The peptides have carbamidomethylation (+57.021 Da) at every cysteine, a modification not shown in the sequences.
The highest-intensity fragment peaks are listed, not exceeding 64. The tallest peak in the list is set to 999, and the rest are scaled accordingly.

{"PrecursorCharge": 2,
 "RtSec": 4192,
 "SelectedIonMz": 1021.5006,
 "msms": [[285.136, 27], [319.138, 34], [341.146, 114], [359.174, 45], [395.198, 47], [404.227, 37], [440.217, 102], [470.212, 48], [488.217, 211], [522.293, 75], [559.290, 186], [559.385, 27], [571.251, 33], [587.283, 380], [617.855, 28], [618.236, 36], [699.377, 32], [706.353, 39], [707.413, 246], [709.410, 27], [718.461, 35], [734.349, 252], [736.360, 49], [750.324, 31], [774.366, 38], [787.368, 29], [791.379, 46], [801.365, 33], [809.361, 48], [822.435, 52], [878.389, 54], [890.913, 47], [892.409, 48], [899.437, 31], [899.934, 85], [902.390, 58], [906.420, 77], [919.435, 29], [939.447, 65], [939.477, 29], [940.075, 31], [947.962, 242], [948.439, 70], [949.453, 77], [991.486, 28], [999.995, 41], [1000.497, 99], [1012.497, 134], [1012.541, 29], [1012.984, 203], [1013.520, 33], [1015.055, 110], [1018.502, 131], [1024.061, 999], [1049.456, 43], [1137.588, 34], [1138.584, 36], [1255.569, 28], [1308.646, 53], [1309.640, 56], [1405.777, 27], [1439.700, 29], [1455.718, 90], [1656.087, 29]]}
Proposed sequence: FPNEVFGNISDDGKDFIK, 0.99
Modifications: none | Formula: C93H136N22O30 | Error: +3.6 ppm | Explained intensity: 56% | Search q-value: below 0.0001 | Measured neutral mass: 2040.987 Da | Order taken from the database: S10-D11, G13-K14, D15-I17
Identified fragments:
587.283	b5
734.349	b6
707.413	y6
947.962	y17++
488.217	b4
1012.984	prec-NH3++
559.290	a5
1012.497	prec-H2O++
1018.502	b9
341.146	PNE internal
440.217	PNEV internal
1000.497	b9-H2O
1455.718	y13
522.293	y4
948.439	b17++
939.447	b17-H2O++
1309.640	y12 isotope
1308.646	y12
822.435	y7
470.212	b4-H2O
809.361	b15-H2O++
890.913	y16-NH3++
791.379	b7
359.174	b3
706.353	a6
1138.584	y10 isotope
1137.588	y10
899.437	y16++

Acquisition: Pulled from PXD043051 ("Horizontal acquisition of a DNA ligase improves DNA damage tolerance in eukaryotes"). This one is from Adineta vaga. The protein sample was treated with trypsin for digestion. Acquisition was done on timsTOF Pro.